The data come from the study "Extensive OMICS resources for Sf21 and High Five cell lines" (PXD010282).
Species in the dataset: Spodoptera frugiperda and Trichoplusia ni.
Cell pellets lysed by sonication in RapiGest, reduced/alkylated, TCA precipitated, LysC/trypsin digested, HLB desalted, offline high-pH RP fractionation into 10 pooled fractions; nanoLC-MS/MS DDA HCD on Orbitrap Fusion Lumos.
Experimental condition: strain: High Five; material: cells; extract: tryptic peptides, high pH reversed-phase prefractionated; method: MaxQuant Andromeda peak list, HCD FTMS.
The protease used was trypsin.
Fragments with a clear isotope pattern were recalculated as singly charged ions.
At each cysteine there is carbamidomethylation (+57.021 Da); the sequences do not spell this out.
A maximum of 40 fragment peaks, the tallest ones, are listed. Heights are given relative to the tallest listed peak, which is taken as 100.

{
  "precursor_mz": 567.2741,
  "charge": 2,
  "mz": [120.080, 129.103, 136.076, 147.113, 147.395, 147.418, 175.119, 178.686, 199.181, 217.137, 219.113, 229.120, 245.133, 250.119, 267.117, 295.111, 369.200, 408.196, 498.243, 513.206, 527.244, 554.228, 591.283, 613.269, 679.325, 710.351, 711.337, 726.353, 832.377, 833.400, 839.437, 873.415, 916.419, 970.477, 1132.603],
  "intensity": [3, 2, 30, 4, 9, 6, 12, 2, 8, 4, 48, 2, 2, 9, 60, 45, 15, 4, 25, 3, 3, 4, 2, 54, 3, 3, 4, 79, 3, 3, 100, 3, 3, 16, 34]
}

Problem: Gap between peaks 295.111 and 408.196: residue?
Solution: The spacing of 113.085 matches leucine or isoleucine (L/I), whose residue mass is 113.084.

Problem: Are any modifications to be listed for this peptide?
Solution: No, none.

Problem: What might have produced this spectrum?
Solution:
* YMIIDEGHR, 99%

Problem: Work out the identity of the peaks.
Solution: y1 = 175.119, y3 = 369.200, y4 = 498.243, y5 = 613.269, y6 = 726.353, y7 = 839.437, y8 = 970.477, b2 = 295.111, b3 = 408.196, a2 = 267.117, internal MI-CO = 217.137, internal ID = 229.120, internal MI = 245.133, Imm-Y = 136.076

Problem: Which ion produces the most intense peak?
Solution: The ion y7 gives the peak at m/z 839.437; it corresponds to the last 7 residues (IIDEGHR), charge 1+.

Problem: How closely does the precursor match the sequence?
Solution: The m/z should be 567.2740 in theory, so the error is +0.1 ppm.